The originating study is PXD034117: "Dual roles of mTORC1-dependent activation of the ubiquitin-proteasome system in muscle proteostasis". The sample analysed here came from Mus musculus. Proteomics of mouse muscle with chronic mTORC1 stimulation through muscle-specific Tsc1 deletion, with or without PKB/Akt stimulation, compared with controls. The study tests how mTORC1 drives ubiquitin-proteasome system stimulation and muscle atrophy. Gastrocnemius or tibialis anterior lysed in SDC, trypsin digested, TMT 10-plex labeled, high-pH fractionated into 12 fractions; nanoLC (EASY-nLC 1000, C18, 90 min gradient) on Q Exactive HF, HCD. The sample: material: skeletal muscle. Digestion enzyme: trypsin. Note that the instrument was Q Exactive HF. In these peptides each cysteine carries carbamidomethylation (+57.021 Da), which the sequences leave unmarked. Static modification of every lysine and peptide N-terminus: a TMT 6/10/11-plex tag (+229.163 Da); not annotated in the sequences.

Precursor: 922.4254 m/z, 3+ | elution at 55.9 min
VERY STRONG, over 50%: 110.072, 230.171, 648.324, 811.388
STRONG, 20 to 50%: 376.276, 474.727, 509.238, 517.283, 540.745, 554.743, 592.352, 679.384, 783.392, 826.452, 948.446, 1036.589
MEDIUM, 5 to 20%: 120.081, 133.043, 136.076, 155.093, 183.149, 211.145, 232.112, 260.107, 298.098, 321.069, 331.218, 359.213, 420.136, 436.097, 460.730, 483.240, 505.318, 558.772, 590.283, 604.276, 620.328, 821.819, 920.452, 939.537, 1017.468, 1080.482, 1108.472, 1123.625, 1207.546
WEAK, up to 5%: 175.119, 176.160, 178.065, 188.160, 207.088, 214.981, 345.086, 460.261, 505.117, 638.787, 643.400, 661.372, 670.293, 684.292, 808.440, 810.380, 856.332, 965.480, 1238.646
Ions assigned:
| m/z | ion |
|---|---|
| 376.276 | y1 |
| 505.318 | y2 |
| 592.352 | y3 |
| 679.384 | y4 |
| 826.452 | y5 |
| 939.537 | y6 |
| 1036.589 | y7 |
| 1123.625 | y8 |
| 1238.646 | y9 |
| 359.213 | b1 |
| 460.261 | b2 |
| 517.283 | b3 |
| 648.324 | b4 |
| 811.388 | b5 |
| 948.446 | b6 |
| 474.727 | b6(2+) |
| 1108.472 | b7 |
| 554.743 | b7(2+) |
| 1207.546 | b8 |
| 604.276 | b8(2+) |
| 684.292 | b9(2+) |
| 821.819 | b11(2+) |
| 661.372 | y4-H2O |
| 808.440 | y5-H2O |
| 856.332 | b12-H2O(2+) |
| 331.218 | a1 |
| 620.328 | a4 |
| 783.392 | a5 |
| 920.452 | a6 |
| 1080.482 | a7 |
| 183.149 | PL-CO internal |
| 211.145 | PL internal |
| 232.112 | CV-CO internal |
| 260.107 | CV internal |
| 298.098 | HC internal |
| 321.069 | CC internal |
| 420.136 | CVC internal |
| 436.097 | CCD internal |
| 110.072 | imm(H) |
| 120.081 | imm(F) |
| 133.043 | imm(C(cam)) |
| 136.076 | imm(Y) |
| 230.171 | intact tag |
Interpretation: ETGMYHCVCCDSPLFSSEK [high]
Mods: only the fixed ones; Chemical formula: C111[13C]8H183N27[15N]2O38S4; Mass error: +6.2 ppm; Explained intensity: 84%; Taxon: Mus musculus; Measured neutral mass: 2764.254 Da; Residues whose order the peaks leave open: none